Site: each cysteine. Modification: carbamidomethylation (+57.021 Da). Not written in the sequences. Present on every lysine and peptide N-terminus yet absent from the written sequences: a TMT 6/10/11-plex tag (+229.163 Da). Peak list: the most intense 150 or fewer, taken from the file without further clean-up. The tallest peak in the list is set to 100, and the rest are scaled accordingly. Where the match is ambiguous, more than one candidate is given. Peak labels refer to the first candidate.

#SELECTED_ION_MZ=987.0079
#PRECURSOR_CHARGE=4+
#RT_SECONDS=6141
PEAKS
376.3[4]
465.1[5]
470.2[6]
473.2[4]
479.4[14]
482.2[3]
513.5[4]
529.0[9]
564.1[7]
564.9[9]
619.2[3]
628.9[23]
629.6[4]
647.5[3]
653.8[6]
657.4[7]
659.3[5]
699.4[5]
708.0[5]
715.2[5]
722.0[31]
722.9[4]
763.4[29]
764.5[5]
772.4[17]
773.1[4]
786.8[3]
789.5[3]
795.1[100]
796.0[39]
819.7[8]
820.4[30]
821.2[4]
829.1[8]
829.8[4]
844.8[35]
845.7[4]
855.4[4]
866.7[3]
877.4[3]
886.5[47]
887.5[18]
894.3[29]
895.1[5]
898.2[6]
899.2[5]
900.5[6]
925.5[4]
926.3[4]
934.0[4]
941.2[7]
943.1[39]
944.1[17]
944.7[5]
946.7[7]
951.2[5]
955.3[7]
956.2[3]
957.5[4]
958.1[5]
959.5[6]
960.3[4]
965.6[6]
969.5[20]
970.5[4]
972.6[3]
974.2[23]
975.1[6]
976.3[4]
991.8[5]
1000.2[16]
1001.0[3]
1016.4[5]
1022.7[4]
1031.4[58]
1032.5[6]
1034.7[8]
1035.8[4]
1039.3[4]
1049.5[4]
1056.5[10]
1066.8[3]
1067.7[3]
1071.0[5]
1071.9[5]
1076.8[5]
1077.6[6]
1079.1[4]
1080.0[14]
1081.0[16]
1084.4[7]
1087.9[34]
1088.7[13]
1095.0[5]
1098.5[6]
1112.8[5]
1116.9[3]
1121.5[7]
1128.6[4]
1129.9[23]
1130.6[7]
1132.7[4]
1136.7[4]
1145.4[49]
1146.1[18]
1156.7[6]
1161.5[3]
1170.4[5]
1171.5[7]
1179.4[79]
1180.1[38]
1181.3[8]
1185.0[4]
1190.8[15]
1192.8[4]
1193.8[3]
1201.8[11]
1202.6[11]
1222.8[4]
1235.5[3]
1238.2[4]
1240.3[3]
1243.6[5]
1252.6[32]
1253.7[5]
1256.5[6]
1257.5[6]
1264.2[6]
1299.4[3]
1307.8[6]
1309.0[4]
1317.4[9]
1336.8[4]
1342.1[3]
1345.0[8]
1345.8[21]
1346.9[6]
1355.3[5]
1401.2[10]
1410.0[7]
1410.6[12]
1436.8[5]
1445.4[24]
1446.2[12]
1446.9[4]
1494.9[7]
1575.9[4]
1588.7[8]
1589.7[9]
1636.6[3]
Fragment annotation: y1 at 376.3, y2 at 513.5, y3 at 699.4, y12 at 1588.7, y12++ at 795.1, y13++ at 844.8, y14++ at 894.3, y15++ at 974.2, y16++ at 1031.4, y17++ at 1087.9, y18++ at 1145.4, y20++ at 1252.6, y22++ at 1345.0, y24++ at 1445.4, b6 at 820.4, b7 at 957.5, b7++ at 479.4, b8 at 1056.5, b8++ at 529.0, b10++ at 628.9, b12++ at 722.0, b13++ at 772.4, b15++ at 886.5, b16++ at 943.1, b17++ at 1000.2, b18++ at 1080.0, b20++ at 1179.4, b31+++ at 1190.8, b19++ or y29+++ at 1129.9, y19++ or y31+++ at 1201.8, b6 M+1 at 821.2, y12 M+1 at 1589.7
Possible peptides:
#1 IESSSSHVAEGETLDLNCVVPGQAHAQVTWHK, high, 99%
Mods: only the fixed ones | Molecular formula: C165[13C]8H272N46[15N]2O55S | Monoisotopic mass: 3943.9892 Da | Precursor error: +3.4 ppm | Intensity explained: 51% | Backbone bonds with an ion: 16 of 31 | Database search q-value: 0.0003 | Protein match: Basement membrane-specific heparan sulfate proteoglycan core protein (HSPG2, P98160) | Position in protein: 2731-2762 | Organism: Homo sapiens | Residues the ladder does not order: I1-S6, A9-E10, G11-E12, P21-T29

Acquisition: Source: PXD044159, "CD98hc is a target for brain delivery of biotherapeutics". The sample comes from Homo sapiens. The digestion used trypsin. Mass spectrometer: Orbitrap Fusion. Fragmentation method: CID. Fragment tolerance: 0.5 m/z.